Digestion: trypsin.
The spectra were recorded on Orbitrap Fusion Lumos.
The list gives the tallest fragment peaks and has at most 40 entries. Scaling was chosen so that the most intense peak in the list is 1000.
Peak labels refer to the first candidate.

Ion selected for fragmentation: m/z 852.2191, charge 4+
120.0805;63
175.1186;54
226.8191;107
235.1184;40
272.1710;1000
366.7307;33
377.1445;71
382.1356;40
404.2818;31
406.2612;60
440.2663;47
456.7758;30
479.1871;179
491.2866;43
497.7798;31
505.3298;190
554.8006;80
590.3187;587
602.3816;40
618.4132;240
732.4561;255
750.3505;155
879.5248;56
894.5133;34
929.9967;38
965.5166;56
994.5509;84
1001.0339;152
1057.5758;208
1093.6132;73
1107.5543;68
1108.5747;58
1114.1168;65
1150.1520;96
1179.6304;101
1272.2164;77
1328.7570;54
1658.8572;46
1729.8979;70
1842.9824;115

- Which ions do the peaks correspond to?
  - y1 +R, 175.1186
- y2 +P, 272.1710
- y6, 750.3505
- y9 +PFI, 1107.5543
- y16++, 929.9967
- y17++ +A, 965.5166
- y18++ +A, 1001.0339
- y19++ +I, 1057.5758
- y20++ +I, 1114.1168
- b1 +[TMTpro]-T, 406.2612
- b2 +V, 505.3298
- b3 +I, 618.4132
- b4 +N, 732.4561
- b5 +F, 879.5248
- b6 +D, 994.5509
- b8 +NA, 1179.6304
- b18++, 1093.6132
- b19++ +L, 1150.1520
- b21++ +PF, 1272.2164
- b22++ +I, 1328.7570
- internal-PH, 235.1184
- internal-NFD, 377.1445
- internal-HED, 382.1356
- internal-PHED, 479.1871
- imm(F), 120.0805

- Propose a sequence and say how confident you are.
  [TMTpro]-TVINFDNAIIAAGSRPIQLPFIPHEDPR
Assignment confidence: near certain, 99%